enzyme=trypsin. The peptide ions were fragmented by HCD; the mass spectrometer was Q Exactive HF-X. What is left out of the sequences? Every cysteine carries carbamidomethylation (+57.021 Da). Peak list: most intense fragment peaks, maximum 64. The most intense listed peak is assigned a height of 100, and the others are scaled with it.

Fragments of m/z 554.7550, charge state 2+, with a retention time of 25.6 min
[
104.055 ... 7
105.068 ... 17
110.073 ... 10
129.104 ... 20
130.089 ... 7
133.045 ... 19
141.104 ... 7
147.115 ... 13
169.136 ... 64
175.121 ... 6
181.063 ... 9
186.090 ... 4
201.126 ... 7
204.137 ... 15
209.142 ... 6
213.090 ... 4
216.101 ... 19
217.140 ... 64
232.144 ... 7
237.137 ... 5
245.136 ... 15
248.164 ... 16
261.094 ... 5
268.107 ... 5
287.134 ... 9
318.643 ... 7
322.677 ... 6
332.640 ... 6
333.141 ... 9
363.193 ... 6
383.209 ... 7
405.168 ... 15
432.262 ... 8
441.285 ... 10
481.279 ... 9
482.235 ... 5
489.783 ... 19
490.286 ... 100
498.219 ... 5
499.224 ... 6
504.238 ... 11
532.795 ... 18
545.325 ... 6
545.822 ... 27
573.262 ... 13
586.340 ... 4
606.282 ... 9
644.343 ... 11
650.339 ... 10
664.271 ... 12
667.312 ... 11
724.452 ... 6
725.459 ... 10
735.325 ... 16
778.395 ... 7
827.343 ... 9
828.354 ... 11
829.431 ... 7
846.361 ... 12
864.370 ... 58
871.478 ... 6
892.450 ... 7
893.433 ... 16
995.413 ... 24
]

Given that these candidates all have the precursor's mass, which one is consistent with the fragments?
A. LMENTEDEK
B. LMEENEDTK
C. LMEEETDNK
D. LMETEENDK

Candidate B: LMEENEDTK.

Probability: 99%
Fragment matches: 217.140 a2 | 864.370 y7 | 995.413 y8 | 129.104 y1-H2O | 735.325 y6 | 248.164 y2 | 245.136 b2 | 147.115 y1 | 846.361 y7-H2O | 606.282 y5 | 104.055 immonium M | 130.089 y1-NH3 | 363.193 y3